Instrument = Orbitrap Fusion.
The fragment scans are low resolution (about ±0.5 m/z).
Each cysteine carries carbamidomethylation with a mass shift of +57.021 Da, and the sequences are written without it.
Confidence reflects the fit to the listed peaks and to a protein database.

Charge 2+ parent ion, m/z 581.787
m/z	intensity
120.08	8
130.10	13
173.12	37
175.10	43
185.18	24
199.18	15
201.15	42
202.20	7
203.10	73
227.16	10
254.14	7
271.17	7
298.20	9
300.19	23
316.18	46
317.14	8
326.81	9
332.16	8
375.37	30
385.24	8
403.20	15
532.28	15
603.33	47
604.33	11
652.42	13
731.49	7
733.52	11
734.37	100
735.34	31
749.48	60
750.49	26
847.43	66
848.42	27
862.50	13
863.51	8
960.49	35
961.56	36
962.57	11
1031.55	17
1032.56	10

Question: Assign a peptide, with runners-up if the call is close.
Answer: MALLMAEMSR[Label:13C(6)15N(4)]
Assignment confidence: very strong
Other contenders: none in contention

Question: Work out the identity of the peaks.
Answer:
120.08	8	unassigned
130.10	13	unassigned
173.12	37	unassigned
175.10	43	a2
185.18	24	y1
199.18	15	unassigned
201.15	42	unassigned
202.20	7	unassigned
203.10	73	b2
227.16	10	unassigned
254.14	7	y2-H2O
271.17	7	unassigned
298.20	9	b3-H2O
300.19	23	unassigned
316.18	46	b3
317.14	8	unassigned
326.81	9	unassigned
332.16	8	unassigned
375.37	30	unassigned
385.24	8	y3-H2O
403.20	15	y3
532.28	15	y4
603.33	47	y5
604.33	11	y5 iso1
652.42	13	unassigned
731.49	7	unassigned
733.52	11	unassigned
734.37	100	y6
735.34	31	y6 iso1
749.48	60	unassigned
750.49	26	unassigned
847.43	66	y7
848.42	27	y7 iso1
862.50	13	unassigned
863.51	8	unassigned
960.49	35	y8
961.56	36	unassigned
962.57	11	unassigned
1031.55	17	y9
1032.56	10	y9 iso1

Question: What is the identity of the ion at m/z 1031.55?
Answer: m/z 1031.55 represents y9, namely the last 9 residues (ALLMAEMSR), charge 1+.

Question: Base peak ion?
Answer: The peak at m/z 734.37 is the ion y6, which here means the last 6 residues (MAEMSR), charge 1+.